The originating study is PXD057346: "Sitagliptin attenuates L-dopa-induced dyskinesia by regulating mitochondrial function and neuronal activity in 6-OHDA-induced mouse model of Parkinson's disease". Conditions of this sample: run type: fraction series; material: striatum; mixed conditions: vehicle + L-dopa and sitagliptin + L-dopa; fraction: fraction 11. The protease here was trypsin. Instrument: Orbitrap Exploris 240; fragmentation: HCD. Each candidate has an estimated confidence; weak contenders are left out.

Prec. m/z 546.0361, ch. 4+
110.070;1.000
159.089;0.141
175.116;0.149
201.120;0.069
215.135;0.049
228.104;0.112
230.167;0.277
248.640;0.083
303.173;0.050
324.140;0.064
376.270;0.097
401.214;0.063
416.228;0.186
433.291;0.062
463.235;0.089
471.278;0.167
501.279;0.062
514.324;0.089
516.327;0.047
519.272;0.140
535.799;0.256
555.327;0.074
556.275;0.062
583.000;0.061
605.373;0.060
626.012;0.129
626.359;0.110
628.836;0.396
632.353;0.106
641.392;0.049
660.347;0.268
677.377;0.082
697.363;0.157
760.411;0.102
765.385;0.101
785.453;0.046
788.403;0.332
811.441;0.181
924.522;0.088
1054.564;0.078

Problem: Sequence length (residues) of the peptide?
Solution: A total of 16 residues.

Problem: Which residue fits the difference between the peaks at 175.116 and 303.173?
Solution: Delta = 128.057; match: glutamine (Q) (residue mass 128.059).

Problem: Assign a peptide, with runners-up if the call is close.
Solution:
  (tmt)-EGMLQHWELGQALRQR | 99%

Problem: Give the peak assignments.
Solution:
m/z 175.116: y1
m/z 303.173: y2
m/z 215.135: y5 3+
m/z 471.278: y8 2+
m/z 535.799: y9 2+
m/z 628.836: y10 2+
m/z 697.363: y11 2+
m/z 416.228: b2
m/z 660.347: b4
m/z 788.403: b5
m/z 463.235: b6 2+
m/z 556.275: b7 2+
m/z 555.327: y4-NH3
m/z 626.359: y5-NH3
m/z 811.441: y7-NH3
m/z 924.522: y8-NH3
m/z 519.272: a3
m/z 632.353: a4
m/z 760.411: a5
m/z 324.140: internal-HW
m/z 110.070: Imm-H
m/z 159.089: Imm-W
m/z 230.167: tag ion

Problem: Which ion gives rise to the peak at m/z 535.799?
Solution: The ion at m/z 535.799 is y9 2+, corresponding to the last 9 residues (ELGQALRQR), charge 2+.

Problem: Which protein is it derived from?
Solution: Lysosomal acid phosphatase (Acp2, P24638), residues 71 to 86.